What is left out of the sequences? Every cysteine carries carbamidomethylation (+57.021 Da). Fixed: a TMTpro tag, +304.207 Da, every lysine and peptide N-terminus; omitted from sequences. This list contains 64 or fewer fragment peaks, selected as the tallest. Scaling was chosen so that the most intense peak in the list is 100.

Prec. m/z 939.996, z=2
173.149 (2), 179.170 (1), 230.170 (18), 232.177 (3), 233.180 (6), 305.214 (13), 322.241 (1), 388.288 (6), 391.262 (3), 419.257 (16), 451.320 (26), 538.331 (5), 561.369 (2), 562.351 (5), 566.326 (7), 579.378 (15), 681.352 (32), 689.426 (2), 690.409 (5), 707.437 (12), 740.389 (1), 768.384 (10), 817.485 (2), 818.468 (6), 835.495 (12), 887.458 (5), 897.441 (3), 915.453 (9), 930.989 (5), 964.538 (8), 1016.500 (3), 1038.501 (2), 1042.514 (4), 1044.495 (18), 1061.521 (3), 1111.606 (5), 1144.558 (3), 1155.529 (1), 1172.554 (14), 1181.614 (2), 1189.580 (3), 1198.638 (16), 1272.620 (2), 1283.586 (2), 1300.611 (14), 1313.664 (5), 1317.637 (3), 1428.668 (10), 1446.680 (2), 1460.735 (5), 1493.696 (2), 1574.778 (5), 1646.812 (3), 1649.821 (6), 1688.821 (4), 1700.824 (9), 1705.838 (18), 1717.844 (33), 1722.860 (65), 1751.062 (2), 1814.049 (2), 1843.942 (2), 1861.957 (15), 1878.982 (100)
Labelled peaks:
y1 +K 451.320
y2 +Q 579.378
y3 +Q 707.437
y4 +Q 835.495
y5 +E 964.538
y6 +F 1111.606
y7 +S 1198.638
y8 +D 1313.664
y9 +F 1460.735
b1 +N 419.257
b2 +F 566.326
b3 +D 681.352
b4 +S 768.384
b5 +F 915.453
b6 +E 1044.495
b7 +Q 1172.554
b8 +Q 1300.611
b9 +Q 1428.668
y2-H2O 561.369
y2-NH3 562.351
y3-H2O 689.426
y3-NH3 690.409
y4-H2O 817.485
y4-NH3 818.468
y7-NH3 1181.614
b5-H2O 897.441
b7-NH3 1155.529
b8-NH3 1283.586
a1 391.262
a2 538.331
a4 740.389
a5 887.458
a6 1016.500
a7 1144.558
a8 1272.620
precursor-H2O 2+ 930.989
precursor 1878.982
cleaved tag 305.214
ID: NFDSFEQQQK (high, 99%)
Mods: only the fixed ones | Monoisotopic mass: 1877.9769 Da | Cleavages seen: 9 of 9 | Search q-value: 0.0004 | Protein: Large ribosomal subunit protein mL45 (MRPL45, A0A9F2KWH5) | Position in protein: 43-52 | Precursor neutral mass: 1877.977 Da | Order not fixed by the main ion series: none

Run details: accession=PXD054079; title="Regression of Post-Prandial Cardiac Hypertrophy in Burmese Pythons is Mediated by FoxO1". organism=Python bivittatus. Sample details: material: heart ventricle tissue; mixed: pooled feeding timepoints (TMT multiplex). Digest: trypsin. These spectra were measured on Q Exactive HF-X. Peaks come from MaxQuant's processed lists, in which most multiply charged fragments are given as 1+.